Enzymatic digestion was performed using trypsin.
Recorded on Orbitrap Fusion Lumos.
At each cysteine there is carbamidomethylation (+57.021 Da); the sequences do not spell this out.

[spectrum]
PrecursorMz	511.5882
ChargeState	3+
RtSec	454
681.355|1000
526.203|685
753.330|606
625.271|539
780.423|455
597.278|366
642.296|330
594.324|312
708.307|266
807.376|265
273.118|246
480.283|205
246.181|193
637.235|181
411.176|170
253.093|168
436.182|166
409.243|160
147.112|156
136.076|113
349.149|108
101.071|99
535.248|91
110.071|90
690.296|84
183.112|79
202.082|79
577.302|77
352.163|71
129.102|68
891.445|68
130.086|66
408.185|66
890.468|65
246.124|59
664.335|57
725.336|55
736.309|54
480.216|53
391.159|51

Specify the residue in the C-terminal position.
That is lysine (K).

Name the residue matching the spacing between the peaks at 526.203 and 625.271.
Taking the difference yields 99.068, in agreement with valine (V), residue mass 99.068.

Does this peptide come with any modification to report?
No modification to report.

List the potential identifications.
SWHDVQVSNAYVK
Confidence in the match: 99%
Other possibilities: none in contention

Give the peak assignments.
  681.36 y(6)
  526.20 b(4)
  753.33 b(6)
  625.27 b(5)
  780.42 y(7)
  597.28 a(5)
  594.32 y(5)
  273.12 internal SNA
  480.28 y(4)
  246.18 y(2)
  411.18 b(3)
  253.09 internal HD
  436.18 internal SNAY
  409.24 y(3)
  147.11 y(1)
  136.08 imm(Y)
  349.15 internal NAY
  101.07 imm(Q)
  110.07 imm(H)
  202.08 internal SN
  577.30 y(5)-NH3
  352.16 internal HDV
  129.10 y(1)-H2O
  130.09 y(1)-NH3
  890.47 y(8)-H2O
  246.12 a(2)
  725.34 a(6)
  736.31 b(6)-NH3
  480.22 internal HDVQ

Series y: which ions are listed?
y1, y2, y3, y4, y5, y6 and y7.

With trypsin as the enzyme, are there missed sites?
Count: 0.

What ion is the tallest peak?
At m/z 681.355: y(6), corresponding to the last 6 residues (SNAYVK), charge 1+.

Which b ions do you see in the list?
b3, b4, b5 and b6.